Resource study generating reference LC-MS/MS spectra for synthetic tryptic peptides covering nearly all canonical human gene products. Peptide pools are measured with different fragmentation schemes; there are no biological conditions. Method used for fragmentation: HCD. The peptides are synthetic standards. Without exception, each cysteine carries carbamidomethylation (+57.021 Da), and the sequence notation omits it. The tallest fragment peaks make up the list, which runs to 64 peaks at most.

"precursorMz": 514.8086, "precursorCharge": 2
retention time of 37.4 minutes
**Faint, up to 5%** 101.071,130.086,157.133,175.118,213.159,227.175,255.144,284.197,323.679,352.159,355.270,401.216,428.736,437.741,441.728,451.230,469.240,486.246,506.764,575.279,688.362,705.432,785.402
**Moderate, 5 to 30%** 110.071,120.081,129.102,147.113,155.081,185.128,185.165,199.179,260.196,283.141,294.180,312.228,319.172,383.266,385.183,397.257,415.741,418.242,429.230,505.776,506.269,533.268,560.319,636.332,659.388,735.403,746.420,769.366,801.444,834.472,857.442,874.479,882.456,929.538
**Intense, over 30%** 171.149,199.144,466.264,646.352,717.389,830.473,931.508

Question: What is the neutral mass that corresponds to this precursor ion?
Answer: M = (m/z − 1.00728) × 2 = 1027.603 Da.

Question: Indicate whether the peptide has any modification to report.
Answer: No modification to report.

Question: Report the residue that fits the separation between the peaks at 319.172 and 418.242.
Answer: Observed difference: 99.070. Matching residue: valine (V). Residue mass: 99.068.

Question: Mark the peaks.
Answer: 175.118 = y1+, 319.172 = y3+, 418.242 = y4+, 533.268 = y5+, 646.352 = y6+, 323.679 = y6++, 717.389 = y7+, 830.473 = y8+, 415.741 = y8++, 929.538 = y9+, 199.144 = b2+, 312.228 = b3+, 383.266 = b4+, 401.216 = y4-NH3+, 171.149 = a2+, 355.270 = a4+, 157.133 = IA-CO internal, 185.128 = IA internal, 185.165 = VI-CO internal, 213.159 = VI internal, 284.197 = VIA internal

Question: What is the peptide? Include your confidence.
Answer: VVIAIDVGSR, probability 0.99